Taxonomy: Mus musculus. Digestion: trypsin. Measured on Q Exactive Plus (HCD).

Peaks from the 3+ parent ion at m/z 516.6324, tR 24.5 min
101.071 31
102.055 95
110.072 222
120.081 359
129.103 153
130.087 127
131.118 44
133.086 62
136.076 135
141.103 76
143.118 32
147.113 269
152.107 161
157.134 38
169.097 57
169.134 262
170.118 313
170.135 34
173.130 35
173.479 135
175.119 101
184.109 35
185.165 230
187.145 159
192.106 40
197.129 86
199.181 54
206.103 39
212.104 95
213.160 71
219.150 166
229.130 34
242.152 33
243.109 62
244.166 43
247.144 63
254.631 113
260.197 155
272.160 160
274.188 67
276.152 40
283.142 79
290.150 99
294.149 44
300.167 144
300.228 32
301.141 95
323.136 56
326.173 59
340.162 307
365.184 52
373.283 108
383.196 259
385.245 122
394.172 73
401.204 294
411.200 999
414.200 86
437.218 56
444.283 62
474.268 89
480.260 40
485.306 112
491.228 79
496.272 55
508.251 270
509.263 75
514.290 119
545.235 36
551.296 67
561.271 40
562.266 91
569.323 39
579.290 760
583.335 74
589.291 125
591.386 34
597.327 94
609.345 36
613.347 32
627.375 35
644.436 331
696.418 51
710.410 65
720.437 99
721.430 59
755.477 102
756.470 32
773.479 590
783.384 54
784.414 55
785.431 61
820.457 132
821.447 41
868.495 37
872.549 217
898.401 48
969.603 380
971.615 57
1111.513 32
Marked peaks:
  101.071 immonium Q
  102.055 immonium E
  129.103 y1-H2O
  130.087 y1-NH3
  141.103 a2
  147.113 y1
  169.097 b2
  169.134 int. PV-CO
  184.109 int. PN-CO
  187.145 y3++
  197.129 int. PV
  212.104 int. PN
  243.109 int. NQ
  244.166 int. GK(+86.04)-CO
  260.197 y2
  272.160 int. GK(+86.04)
  283.142 b3
  326.173 int. PVE
  340.162 int. PNQ
  373.283 y3
  383.196 int. PVEG
  385.245 int. GK(+86.04)L
  394.172 b4-NH3
  401.204 int. EGK(+86.04)
  411.200 b4
  437.218 int. PNQP
  480.260 a5
  485.306 y8++
  491.228 b5-NH3
  508.251 b5
  514.290 int. EGK(+86.04)L
  551.296 a6
  562.266 b6-NH3
  579.290 b6
  597.327 int. PVEGK(+86.04)
  644.436 y5
  710.410 int. PVEGK(+86.04)L
  773.479 y6
  872.549 y7
  969.603 y8
Candidate sequences:
- APNQPAPVEGK(+86.04)LIK (0.90)
Elemental formula: C70H118N18O21 | Calculated monoisotopic mass: 1546.8719 Da | Matched intensity: 61% | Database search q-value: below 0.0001 | Source protein: Reticulon-1 (Rtn1, Q8K0T0) | Species: Mus musculus | Residues the ladder does not order: A1-P2, G10-K11